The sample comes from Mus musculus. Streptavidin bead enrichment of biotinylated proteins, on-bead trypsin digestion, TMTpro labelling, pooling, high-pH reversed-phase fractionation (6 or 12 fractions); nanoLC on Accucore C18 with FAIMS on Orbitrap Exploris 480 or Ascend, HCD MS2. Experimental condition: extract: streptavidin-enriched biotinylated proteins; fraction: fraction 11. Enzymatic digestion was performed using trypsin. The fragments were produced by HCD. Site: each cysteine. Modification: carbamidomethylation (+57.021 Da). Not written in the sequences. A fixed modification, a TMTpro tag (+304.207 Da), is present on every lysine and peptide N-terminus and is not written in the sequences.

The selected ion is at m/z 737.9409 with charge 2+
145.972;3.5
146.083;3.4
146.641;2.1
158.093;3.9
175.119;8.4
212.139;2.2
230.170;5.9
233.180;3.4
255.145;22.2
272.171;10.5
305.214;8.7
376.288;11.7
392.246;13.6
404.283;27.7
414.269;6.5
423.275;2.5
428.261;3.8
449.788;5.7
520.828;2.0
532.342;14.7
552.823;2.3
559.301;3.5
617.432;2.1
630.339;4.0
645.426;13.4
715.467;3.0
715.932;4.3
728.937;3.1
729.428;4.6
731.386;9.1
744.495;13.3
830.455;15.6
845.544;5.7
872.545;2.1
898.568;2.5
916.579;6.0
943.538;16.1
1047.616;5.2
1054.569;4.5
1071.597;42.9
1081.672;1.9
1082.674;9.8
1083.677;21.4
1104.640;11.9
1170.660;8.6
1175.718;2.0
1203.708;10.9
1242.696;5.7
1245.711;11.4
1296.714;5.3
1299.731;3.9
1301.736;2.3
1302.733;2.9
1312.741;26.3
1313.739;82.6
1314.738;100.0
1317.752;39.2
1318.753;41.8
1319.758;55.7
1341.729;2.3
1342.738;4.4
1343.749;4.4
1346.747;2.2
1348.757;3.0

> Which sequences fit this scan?
1. VQIVTAMGVPR (near certain, 99%)

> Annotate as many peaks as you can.
1071.597 y10, 404.283 b1, 255.145 y2-NH3, 943.538 y9, 830.455 y8, 532.342 b2, 645.426 b3, 744.495 b4, 1104.640 b8, 376.288 a1, 1203.708 b9, 272.171 y2, 731.386 y7, 305.214 cleaved tag, 175.119 y1, 916.579 b6, 845.544 b5, 1047.616 b7, 729.428 precursor-NH3²⁺, 1054.569 y10-NH3, 630.339 y6, 158.093 y1-NH3, 428.261 y4, 559.301 y5, 728.937 precursor-H2O²⁺, 898.568 b6-H2O, 617.432 a3, 1175.718 a9

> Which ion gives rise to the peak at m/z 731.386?
The peak at m/z 731.386 is assigned to y7, which represents the last 7 residues (TAMGVPR), charge 1+.

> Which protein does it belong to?
NFX1-type zinc finger-containing protein 1 (Znfx1, Q8R151), residues 1824 to 1834.